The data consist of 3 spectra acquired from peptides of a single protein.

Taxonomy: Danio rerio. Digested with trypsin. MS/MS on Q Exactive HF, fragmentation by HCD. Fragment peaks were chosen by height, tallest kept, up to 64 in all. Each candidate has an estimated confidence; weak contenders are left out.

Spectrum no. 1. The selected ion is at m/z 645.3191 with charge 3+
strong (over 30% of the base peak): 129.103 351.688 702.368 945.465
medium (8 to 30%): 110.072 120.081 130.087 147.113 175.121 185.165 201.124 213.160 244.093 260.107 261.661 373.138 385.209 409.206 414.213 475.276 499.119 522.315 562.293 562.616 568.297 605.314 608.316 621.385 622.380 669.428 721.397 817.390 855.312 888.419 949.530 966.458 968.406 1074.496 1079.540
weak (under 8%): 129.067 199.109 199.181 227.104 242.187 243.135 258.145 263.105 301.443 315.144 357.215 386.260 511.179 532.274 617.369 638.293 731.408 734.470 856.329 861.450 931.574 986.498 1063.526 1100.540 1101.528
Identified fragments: y6 = 702.37; y1-H2O = 129.10; y9 = 945.47; y6^2+ = 351.69; y7 = 817.39; F immonium = 120.08; y1 = 147.11; int. GAD = 244.09; y7^2+ = 409.21; y8 = 888.42; y5 = 605.31; y1-NH3 = 130.09; y10 = 1074.50; int. NEE = 373.14; b2 = 242.19; b3 = 357.22; b5 = 617.37; b6 = 731.41; b10-NH3 = 1100.54; y2-H2O = 258.15
Proposed peptide: IKDFLNEEGADPESIEK [confident, 99%]

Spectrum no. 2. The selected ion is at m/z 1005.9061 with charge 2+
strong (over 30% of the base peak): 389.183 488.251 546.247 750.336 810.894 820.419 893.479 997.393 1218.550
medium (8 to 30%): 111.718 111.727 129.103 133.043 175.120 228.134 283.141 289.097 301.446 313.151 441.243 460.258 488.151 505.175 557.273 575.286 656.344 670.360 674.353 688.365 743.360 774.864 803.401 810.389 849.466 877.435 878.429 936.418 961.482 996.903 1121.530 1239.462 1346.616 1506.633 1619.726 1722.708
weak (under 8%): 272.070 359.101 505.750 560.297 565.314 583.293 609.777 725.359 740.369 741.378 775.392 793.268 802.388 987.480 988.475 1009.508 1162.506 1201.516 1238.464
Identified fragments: y10 = 1218.55; y4 = 546.25; y6 = 750.34; p-NH3^2+ = 997.39; p-H2O^2+ = 996.90; y7 = 936.42; y1 = 175.12; b2 = 289.10; y14 = 1722.71; y11 = 1346.62; int. QPG = 283.14; b4-NH3 = 488.15; y12 = 1506.63; C(cam) immonium = 133.04; b4 = 505.18; b2-NH3 = 272.07; y10-NH3 = 1201.52; b6 = 793.27; y10^2+ = 609.78; b3-NH3 = 359.10
Proposed peptide: QC[+57.0215]SEC[+57.0215]QPGQWGFPNC[+57.0215]R [confident, 99%]

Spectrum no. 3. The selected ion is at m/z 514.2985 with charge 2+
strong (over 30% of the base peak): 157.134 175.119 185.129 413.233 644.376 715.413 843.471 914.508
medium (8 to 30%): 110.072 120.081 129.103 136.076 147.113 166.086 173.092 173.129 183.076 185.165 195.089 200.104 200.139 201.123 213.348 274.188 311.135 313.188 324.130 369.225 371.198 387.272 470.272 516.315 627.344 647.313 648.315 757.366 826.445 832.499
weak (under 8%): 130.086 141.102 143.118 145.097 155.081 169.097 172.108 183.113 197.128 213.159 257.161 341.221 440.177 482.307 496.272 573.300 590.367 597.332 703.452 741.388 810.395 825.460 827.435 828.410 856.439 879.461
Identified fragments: y6 = 715.41; y7 = 843.47; y5 = 644.38; y7-H2O^2+ = 413.23; a2 = 157.13; y1 = 175.12; y8 = 914.51; b2 = 185.13; y4 = 516.32; y7-NH3 = 826.45; int. AQ = 200.10; int. LV-CO = 185.17; y3 = 387.27; b3 = 313.19; y2 = 274.19; y5-NH3 = 627.34; y7-H2O = 825.46; int. AQ-CO = 172.11; int. LV = 213.16; y2-NH3 = 257.16
Proposed peptide: LAQAQELVR [confident, 99%]
Likely interfering peptide: TAVC[+57.0215]DIPPR [z=2] - b2 = 173.09; y3 = 369.23; y4 = 482.31; y6 = 757.37; y7 = 856.44

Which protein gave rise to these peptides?
Laminin subunit beta-1 isoform X1 (lamb2l, A0A8M9PDX2).